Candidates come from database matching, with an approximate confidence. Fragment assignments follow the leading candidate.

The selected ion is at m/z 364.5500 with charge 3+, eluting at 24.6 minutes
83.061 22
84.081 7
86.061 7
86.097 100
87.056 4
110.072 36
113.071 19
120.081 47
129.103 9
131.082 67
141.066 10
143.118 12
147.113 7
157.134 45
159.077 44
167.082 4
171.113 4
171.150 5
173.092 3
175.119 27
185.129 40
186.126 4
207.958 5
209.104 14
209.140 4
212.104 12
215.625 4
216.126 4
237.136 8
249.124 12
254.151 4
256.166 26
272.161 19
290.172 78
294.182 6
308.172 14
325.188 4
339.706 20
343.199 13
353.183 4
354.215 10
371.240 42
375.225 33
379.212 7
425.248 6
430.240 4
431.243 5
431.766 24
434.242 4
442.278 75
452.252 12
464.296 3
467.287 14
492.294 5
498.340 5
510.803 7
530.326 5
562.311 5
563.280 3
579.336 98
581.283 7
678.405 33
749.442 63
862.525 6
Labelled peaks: y1+ +R at 175.119, y3+ +PV at 371.240, y3++ at 186.126, y4+ +A at 442.278, y5+ +H at 579.336, y5++ at 290.172, y6+ +V at 678.405, y6++ at 339.706, y7+ +A at 749.442, y7++ at 375.225, y8+ +I at 862.525, y8++ at 431.766, y9++ +A at 467.287, y10++ +S at 510.803, b2+ +AS at 159.077, b4+ +AI at 343.199, y3-NH3+ at 354.215, y4-NH3+ at 425.248, y5-NH3+ at 562.311, b2-H2O+ at 141.066, b3-H2O+ at 212.104, b4-H2O+ at 325.188, a2+ at 131.082, int AV-CO at 143.118, int AI-CO at 157.134, int AV at 171.113, int AI at 185.129, int HA at 209.104, int VH-CO at 209.140, int VH at 237.136, int SAI-H2O at 254.151, int AIA at 256.166, int SAI at 272.161, int AVH at 308.172, int AVHA at 379.212, imm. L/I at 86.097, imm. H at 110.072
Proposed peptides:
  ASAIAVHAPVR | 0.99
Mods: none
Molecular formula: C48H82N16O13
Explained intensity: 82%
Backbone bonds with an ion: 9 of 10
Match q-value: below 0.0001
Neutral mass: 1090.628 Da
Order not fixed by the main ion series: P9-V10

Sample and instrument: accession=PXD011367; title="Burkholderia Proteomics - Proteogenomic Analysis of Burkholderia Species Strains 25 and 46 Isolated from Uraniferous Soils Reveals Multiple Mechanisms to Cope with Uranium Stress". The origin of the sample is Burkholderia sp. H5.7(2011). Sample conditions: strain: SRS-46; genome: SAMN08567954; material: cells; treatment: untreated (no uranium); dose: 0 µM uranium; time: 1 day; medium: 4 M medium with 0.04% yeast extract. Enzyme used for proteolysis: trypsin. Measured on Q Exactive.